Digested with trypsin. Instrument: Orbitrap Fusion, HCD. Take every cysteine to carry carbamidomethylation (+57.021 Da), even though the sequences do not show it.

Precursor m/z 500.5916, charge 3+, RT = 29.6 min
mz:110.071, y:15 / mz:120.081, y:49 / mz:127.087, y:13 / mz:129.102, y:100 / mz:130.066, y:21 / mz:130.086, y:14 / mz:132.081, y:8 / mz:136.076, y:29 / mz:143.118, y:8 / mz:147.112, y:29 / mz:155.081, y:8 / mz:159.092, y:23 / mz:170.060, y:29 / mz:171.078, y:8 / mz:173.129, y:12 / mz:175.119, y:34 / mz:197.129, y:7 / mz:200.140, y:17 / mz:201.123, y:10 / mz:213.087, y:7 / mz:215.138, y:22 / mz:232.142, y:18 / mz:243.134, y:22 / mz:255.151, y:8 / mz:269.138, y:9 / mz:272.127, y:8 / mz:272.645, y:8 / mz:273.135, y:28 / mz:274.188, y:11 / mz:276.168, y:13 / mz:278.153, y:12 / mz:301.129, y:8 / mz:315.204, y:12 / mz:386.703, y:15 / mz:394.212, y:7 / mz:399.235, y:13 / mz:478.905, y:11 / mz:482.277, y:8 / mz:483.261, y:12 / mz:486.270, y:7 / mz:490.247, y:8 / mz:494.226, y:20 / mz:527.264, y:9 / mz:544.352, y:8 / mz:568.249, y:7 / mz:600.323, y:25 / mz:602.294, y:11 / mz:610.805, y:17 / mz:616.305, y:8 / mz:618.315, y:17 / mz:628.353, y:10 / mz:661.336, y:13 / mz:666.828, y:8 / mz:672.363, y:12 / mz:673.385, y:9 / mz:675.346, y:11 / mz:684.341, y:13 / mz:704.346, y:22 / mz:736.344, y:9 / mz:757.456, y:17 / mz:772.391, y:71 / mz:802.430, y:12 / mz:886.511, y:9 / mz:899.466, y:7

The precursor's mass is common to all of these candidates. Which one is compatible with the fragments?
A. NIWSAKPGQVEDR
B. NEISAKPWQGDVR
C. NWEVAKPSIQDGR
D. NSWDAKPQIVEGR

C fits best. b and y ions matched: 1 for A, 2 for B, 8 for C and 2 for D.

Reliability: 99%
Peak assignments: 772.391 (y7); 175.119 (y1); 273.135 (a2); 600.323 (y11^2); 159.092 (immonium W); 232.142 (y2); 386.703 (y7^2); 675.346 (y6); 301.129 (b2); 486.270 (y9^2)